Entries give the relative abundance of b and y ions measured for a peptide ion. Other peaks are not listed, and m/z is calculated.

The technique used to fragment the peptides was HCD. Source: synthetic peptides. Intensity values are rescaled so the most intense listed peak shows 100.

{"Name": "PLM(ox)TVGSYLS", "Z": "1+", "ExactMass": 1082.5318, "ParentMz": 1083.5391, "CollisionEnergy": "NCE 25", "peaks": [[211.1441, 8, "b2"], [219.1339, 1, "y2"], [358.1795, 100, "b3"], [382.1973, 2, "y3"], [459.2272, 74, "b4"], [526.2507, 3, "y5"], [558.2956, 85, "b5"], [615.3171, 33, "b6"], [625.3192, 12, "y6"], [702.3491, 36, "b7"], [726.3668, 12, "y7"], [865.4124, 62, "b8"], [873.4022, 11, "y8"], [978.4965, 66, "b9"], [986.4863, 3, "y9"]]}

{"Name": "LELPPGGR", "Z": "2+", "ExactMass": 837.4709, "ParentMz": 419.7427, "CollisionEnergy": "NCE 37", "peaks": [[175.1190, 12, "y1"], [193.6110, 13, "y4(2+)"], [242.1373, 35, "y5(2+)"], [243.1339, 69, "b2"], [289.1619, 5, "y3"], [386.2146, 78, "y4"], [483.2674, 100, "y5"], [596.3515, 37, "y6"], [725.3940, 8, "y7"]]}

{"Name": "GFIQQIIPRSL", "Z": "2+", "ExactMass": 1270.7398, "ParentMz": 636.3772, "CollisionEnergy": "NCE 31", "peaks": [[132.1019, 4, "y1"], [205.0972, 4, "b2"], [318.1812, 4, "b3"], [375.2350, 5, "y3"], [413.7609, 2, "y7(2+)"], [446.2398, 18, "b4"], [472.2878, 97, "y4"], [574.2984, 8, "b5"], [585.3719, 57, "y5"], [607.8664, 1, "y10(2+)"], [687.3824, 10, "b6"], [698.4559, 61, "y6"], [800.4665, 5, "b7"], [826.5145, 100, "y7"], [954.5731, 2, "y8"]]}

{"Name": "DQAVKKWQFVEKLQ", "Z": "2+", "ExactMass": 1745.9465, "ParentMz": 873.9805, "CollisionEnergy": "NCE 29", "peaks": [[147.0764, 37, "y1"], [244.0928, 36, "b2"], [260.1605, 17, "y2"], [315.1299, 70, "b3"], [388.2554, 26, "y3"], [414.1983, 20, "b4"], [517.2980, 17, "y4"], [603.3375, 1, "y9(2+)"], [615.8351, 3, "b10(2+)"], [616.3665, 7, "y5"], [667.3850, 6, "y10(2+)"], [670.3882, 13, "b6"], [680.3564, 11, "b11(2+)"], [716.9192, 4, "y11(2+)"], [744.4039, 56, "b12(2+)"], [752.4377, 9, "y12(2+)"], [763.4349, 7, "y6"], [800.9459, 100, "b13(2+)"], [816.4670, 16, "y13(2+)"], [856.4676, 14, "b7"], [891.4935, 4, "y7"], [984.5261, 9, "b8"], [1077.5728, 13, "y8"], [1131.5946, 6, "b9"], [1205.6677, 11, "y9"], [1230.6630, 10, "b10"], [1333.7627, 9, "y10"], [1359.7056, 6, "b11"]]}

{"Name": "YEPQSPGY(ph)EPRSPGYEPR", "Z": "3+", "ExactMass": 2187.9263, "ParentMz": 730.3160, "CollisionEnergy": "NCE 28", "peaks": [[272.1717, 30, "y2"], [293.1132, 18, "b2"], [529.7725, 24, "y9(2+)"], [594.2938, 2, "y10(2+)"], [605.2566, 4, "b5"], [718.3519, 6, "y6"], [744.3194, 12, "y12(2+)"], [792.8458, 98, "y13(2+)"], [805.3839, 4, "y7"], [813.3352, 12, "b14(2+)"], [836.3618, 100, "y14(2+)"], [948.9174, 70, "y16(2+)"], [1058.5377, 2, "y9"]]}

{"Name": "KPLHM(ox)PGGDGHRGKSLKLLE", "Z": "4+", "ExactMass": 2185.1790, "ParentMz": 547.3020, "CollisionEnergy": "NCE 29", "peaks": [[148.0604, 50, "y1"], [238.6526, 12, "b4(2+)"], [261.1445, 23, "y2"], [312.1703, 50, "b5(2+)"], [339.2391, 4, "b3"], [389.2074, 12, "b7(2+)"], [413.2507, 4, "y11(3+)"], [475.2317, 4, "b9(2+)"], [476.2980, 38, "b4"], [521.9583, 77, "y15(3+)"], [570.9700, 15, "y16(3+)"], [604.9932, 8, "b17(3+)"], [616.6564, 15, "y17(3+)"], [619.3724, 19, "y11(2+)"], [623.3334, 19, "b5"], [642.6879, 15, "b18(3+)"], [654.3510, 8, "y18(3+)"], [676.8859, 8, "y12(2+)"], [686.7020, 100, "y19(3+)"], [705.3966, 23, "y13(2+)"], [733.9073, 15, "y14(2+)"], [782.4337, 88, "y15(2+)"]]}

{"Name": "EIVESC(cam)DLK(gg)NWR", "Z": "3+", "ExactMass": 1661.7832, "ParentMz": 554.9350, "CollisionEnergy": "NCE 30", "peaks": [[175.1190, 27, "y1"], [243.1339, 26, "b2"], [342.2024, 3, "b3"], [359.1932, 11, "y4(2+)"], [361.1983, 37, "y2"], [415.7352, 11, "y5(2+)"], [471.2449, 4, "b4"], [473.2487, 7, "y6(2+)"], [475.2412, 96, "y3"], [553.2640, 34, "y7(2+)"], [596.7800, 100, "y8(2+)"], [661.3013, 43, "y9(2+)"], [710.8355, 35, "y10(2+)"], [717.3791, 72, "y4"], [830.4631, 29, "y5"], [945.4901, 49, "y6"], [1105.5208, 13, "y7"], [1192.5527, 27, "y8"], [1321.5953, 2, "y9"]]}

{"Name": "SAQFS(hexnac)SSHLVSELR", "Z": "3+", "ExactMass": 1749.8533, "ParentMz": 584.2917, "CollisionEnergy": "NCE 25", "peaks": [[159.0764, 58, "b2"], [175.1190, 27, "y1"], [287.1350, 80, "b3"], [288.2030, 86, "y2"], [427.2481, 7, "y7(2+)"], [434.2034, 37, "b4"], [504.2776, 99, "y4"], [514.2802, 28, "y9(2+)"], [603.3461, 53, "y5"], [659.3359, 8, "y10(2+)"], [716.4301, 46, "y6"], [732.8701, 12, "y11(2+)"], [788.8781, 8, "b13(2+)"], [796.8994, 9, "y12(2+)"], [853.4890, 60, "y7"], [940.5211, 66, "y8"], [1027.5531, 100, "y9"]]}

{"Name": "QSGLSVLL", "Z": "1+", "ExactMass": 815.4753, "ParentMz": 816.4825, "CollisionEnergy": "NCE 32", "peaks": [[216.0979, 68, "b2"], [245.1860, 42, "y2"], [273.1194, 100, "b3"], [386.2034, 76, "b4"], [473.2354, 52, "b5"], [572.3038, 62, "b6"], [685.3879, 36, "b7"]]}

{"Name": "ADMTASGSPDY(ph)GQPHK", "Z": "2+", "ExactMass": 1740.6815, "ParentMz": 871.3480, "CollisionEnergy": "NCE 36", "peaks": [[147.1128, 4, "y1"], [187.0713, 11, "b2"], [284.1717, 20, "y2"], [318.1118, 16, "b3"], [381.2245, 100, "y3"], [419.1595, 21, "b4"], [490.1966, 4, "b5"], [511.2106, 34, "y8(2+)"], [566.3045, 19, "y5"], [809.3342, 34, "y6"], [924.3611, 14, "y7"], [1021.4139, 88, "y8"], [1108.4459, 26, "y9"], [1165.4674, 41, "y10"], [1252.4994, 45, "y11"], [1323.5365, 18, "y12"], [1424.5842, 4, "y13"]]}

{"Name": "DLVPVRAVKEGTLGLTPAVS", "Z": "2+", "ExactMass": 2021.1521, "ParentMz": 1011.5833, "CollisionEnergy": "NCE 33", "peaks": [[205.1183, 14, "y2"], [229.1183, 100, "b2"], [276.1554, 3, "y3"], [328.1867, 21, "b3"], [373.2082, 85, "y4"], [425.2395, 3, "b4"], [474.2558, 19, "y5"], [554.3297, 2, "b10(2+)"], [582.8404, 2, "b11(2+)"], [587.3399, 2, "y6"], [644.3614, 2, "y7"], [680.4090, 8, "b6"], [718.4170, 4, "b14(2+)"], [751.4461, 8, "b7"], [774.9590, 3, "b15(2+)"], [825.4828, 16, "b16(2+)"], [847.9936, 7, "y17(2+)"], [850.5145, 33, "b8"], [874.0093, 9, "b17(2+)"], [909.5278, 15, "b18(2+)"], [954.0698, 4, "y19(2+)"], [959.0620, 11, "b19(2+)"], [978.6095, 14, "b9"], [1107.6521, 8, "b10"], [1164.6736, 3, "b11"], [1265.7212, 3, "b12"], [1378.8053, 6, "b13"], [1435.8268, 4, "b14"], [1548.9108, 4, "b15"]]}

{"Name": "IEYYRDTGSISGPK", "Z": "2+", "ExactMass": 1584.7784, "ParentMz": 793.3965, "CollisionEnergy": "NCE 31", "peaks": [[147.1128, 11, "y1"], [243.1339, 30, "b2"], [244.1656, 79, "y2"], [301.1870, 77, "y3"], [388.2191, 76, "y4"], [406.1973, 10, "b3"], [501.3031, 9, "y5"], [588.3351, 5, "y6"], [590.8015, 8, "y11(2+)"], [645.3566, 14, "y7"], [672.3331, 100, "y12(2+)"], [725.3617, 8, "b5"], [736.8544, 22, "y13(2+)"], [746.4043, 34, "y8"], [840.3887, 27, "b6"], [861.4312, 19, "y9"], [941.4363, 3, "b7"], [998.4578, 5, "b8"], [1017.5323, 3, "y10"], [1085.4899, 21, "b9"], [1180.5957, 9, "y11"], [1198.5739, 31, "b10"], [1285.6060, 33, "b11"], [1342.6273, 57, "b12"], [1343.6591, 36, "y12"]]}

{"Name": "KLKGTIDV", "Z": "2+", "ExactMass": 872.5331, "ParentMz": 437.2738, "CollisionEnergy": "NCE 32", "peaks": [[118.0863, 79, "y1"], [233.1132, 100, "y2"], [242.1863, 19, "b2"], [264.6788, 2, "b5(2+)"], [321.2209, 5, "b6(2+)"], [346.1973, 3, "y3"], [370.2813, 11, "b3"], [378.7343, 35, "b7(2+)"], [427.3027, 6, "b4"], [504.2664, 2, "y5"], [528.3504, 21, "b5"], [632.3614, 26, "y6"], [641.4344, 38, "b6"], [745.4454, 24, "y7"], [756.4614, 50, "b7"]]}